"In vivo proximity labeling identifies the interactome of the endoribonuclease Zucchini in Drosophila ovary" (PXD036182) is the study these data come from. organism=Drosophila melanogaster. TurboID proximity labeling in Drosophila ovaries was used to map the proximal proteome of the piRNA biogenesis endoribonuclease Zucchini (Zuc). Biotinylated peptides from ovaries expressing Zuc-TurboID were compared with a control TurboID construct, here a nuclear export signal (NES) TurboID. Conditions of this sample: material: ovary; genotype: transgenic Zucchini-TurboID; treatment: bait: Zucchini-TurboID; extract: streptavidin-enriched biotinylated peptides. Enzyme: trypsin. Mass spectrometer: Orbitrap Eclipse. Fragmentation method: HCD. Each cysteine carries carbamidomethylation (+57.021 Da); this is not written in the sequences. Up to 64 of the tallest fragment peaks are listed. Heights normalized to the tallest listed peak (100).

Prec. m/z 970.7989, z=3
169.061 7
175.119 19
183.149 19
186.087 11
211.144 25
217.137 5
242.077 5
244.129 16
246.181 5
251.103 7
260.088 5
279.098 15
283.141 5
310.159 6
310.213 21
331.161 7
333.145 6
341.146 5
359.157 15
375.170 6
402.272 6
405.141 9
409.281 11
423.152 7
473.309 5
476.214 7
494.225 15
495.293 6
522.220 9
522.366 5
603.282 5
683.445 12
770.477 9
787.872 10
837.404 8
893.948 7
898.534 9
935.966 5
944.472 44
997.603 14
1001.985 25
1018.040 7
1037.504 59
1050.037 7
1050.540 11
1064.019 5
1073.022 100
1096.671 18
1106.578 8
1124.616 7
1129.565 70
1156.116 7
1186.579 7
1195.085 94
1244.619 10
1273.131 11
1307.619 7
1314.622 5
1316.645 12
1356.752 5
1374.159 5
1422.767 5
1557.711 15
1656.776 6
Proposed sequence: YDSGVMLAADTLVSYGSMARYQNIER
Chance of being right: 99%
Also possible: -
Molecular formula: C125H196N34O42S2 | Monoisotopic mass: 2909.3688 Da | Mass error: +2.1 ppm | Matched intensity: 69% | Bond coverage: 14 of 25 | Residues the ladder does not order: S14-E25
Peak annotations:
175.119,y1
242.077,internal DSG-H2O
244.129,internal SGV
251.103,a2
260.088,internal DSG
279.098,b2
359.157,internal DSGV
375.170,internal SGVM
405.141,b4-H2O
423.152,b4
494.225,a5
522.220,b5
787.872,y13^2
837.404,y14^2
893.948,y15^2
935.966,y16-NH3^2
944.472,y16^2
1001.985,y17^2
1037.504,y18^2
1064.019,y19-H2O^2
1073.022,y19^2
1129.565,y20^2
1186.579,y21-NH3^2
1195.085,y21^2
1244.619,y22^2
1273.131,y23^2
1307.619,y11-NH3
1316.645,y24^2
1374.159,y25^2
1557.711,y13-NH3
1656.776,y14-NH3